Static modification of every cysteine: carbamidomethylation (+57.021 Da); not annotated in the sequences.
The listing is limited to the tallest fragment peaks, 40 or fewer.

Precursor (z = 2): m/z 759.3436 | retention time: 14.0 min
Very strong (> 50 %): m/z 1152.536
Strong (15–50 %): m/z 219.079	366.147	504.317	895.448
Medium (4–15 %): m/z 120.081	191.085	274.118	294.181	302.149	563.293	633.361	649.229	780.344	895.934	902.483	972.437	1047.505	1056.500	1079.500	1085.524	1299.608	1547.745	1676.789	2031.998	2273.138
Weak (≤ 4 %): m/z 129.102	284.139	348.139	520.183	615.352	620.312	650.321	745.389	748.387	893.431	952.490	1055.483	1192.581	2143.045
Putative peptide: M(ox)AFPCFDEPLFK - confident, 99%
Monoisotopic mass: 1516.6731 Da
Mass error: -0.3 ppm
Bonds covered: 8 of 11
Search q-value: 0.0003
Order not shown by the fragments: M1-A2, P9-L10, F11-K12
Marked peaks: 120.081: imm F, 129.102: y1-H2O, 191.085: a2, 219.079: b2, 294.181: y2, 302.149: b3-CH4SO, 348.139: b3-H2O, 366.147: b3, 504.317: y4, 520.183: int PCFD, 615.352: y5-H2O, 633.361: y5, 649.229: int PCFDE, 748.387: y6, 895.448: y7, 1055.483: y8, 1152.536: y9, 1299.608: y10

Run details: Recorded for this sample: material: cells. enzyme=trypsin. Acquired on Orbitrap Fusion Lumos.